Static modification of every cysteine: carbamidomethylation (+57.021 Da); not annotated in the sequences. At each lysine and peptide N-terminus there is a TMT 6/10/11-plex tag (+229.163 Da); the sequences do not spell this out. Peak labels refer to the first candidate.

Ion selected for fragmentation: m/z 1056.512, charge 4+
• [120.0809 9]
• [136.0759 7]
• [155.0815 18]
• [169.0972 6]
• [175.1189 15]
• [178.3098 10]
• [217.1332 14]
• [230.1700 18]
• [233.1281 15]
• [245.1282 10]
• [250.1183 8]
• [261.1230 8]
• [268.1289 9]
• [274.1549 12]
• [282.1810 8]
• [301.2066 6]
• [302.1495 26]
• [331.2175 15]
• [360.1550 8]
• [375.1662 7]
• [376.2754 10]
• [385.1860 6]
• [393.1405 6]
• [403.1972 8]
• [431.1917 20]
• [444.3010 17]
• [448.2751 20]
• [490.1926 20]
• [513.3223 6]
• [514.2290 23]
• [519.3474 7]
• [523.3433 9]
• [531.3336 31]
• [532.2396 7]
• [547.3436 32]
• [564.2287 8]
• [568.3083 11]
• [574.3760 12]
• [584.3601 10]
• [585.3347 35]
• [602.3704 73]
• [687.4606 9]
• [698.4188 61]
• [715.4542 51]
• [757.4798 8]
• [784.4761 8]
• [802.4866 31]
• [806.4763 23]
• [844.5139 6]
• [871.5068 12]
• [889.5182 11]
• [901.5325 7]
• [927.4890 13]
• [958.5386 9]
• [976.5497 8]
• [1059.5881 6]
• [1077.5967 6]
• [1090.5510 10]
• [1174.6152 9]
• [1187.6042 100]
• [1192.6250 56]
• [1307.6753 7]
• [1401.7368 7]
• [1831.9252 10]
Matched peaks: 120.0809 [immonium F]; 136.0759 [immonium Y]; 155.0815 [internal GP]; 169.0972 [internal PA]; 175.1189 [y(1)+]; 217.1332 [internal PF-CO]; 230.1700 [tag ion]; 233.1281 [internal PY-CO]; 245.1282 [internal PF]; 261.1230 [internal PY]; 282.1810 [internal LPA]; 302.1495 [internal FGP]; 331.2175 [b(1)+]; 375.1662 [internal PYN]; 393.1405 [internal YND]; 431.1917 [internal PGFE]; 444.3010 [b(2)+]; 490.1926 [internal PYND]; 513.3223 [b(3)-H2O+]; 531.3336 [b(3)+]; 532.2396 [internal PGFET]; 564.2287 [internal PTSYD]; 568.3083 [y(5)-NH3+]; 574.3760 [a(4)+]; 584.3601 [b(4)-H2O+]; 585.3347 [y(5)+]; 602.3704 [b(4)+]; 687.4606 [a(5)+]; 698.4188 [y(6)+]; 715.4542 [b(5)+]; 784.4761 [b(6)-H2O+]; 802.4866 [b(6)+]; 871.5068 [b(7)-H2O+]; 889.5182 [b(7)+]; 927.4890 [y(8)+]; 958.5386 [b(8)-H2O+]; 976.5497 [b(8)+]; 1059.5881 [b(9)-H2O+]; 1077.5967 [b(9)+]; 1090.5510 [y(9)+]; 1174.6152 [b(10)-H2O+]; 1187.6042 [y(10)+]; 1192.6250 [b(10)+]; 1401.7368 [y(12)+]; 1831.9252 [y(16)+]
Putative peptide: TLSAISSSTDPTSYDGFGPFMPGFETIPYNDLPALER [0.99]
Elemental formula: C188[13C]4H285N42[15N]O62S
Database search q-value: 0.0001
From protein: Ornithine aminotransferase, mitochondrial (Oat, P29758)
Measured neutral mass: 4222.019 Da
Residues the ladder does not order: P11-M21, P22-E25, T26-I27, N30-D31, P33-E36

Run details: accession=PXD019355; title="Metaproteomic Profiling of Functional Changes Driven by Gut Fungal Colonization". Sample source (organism): Mus musculus. The sample: material: jejunal tissue. Protease for the digest: trypsin. Fragmentation by HCD; spectra measured on Orbitrap Fusion Lumos.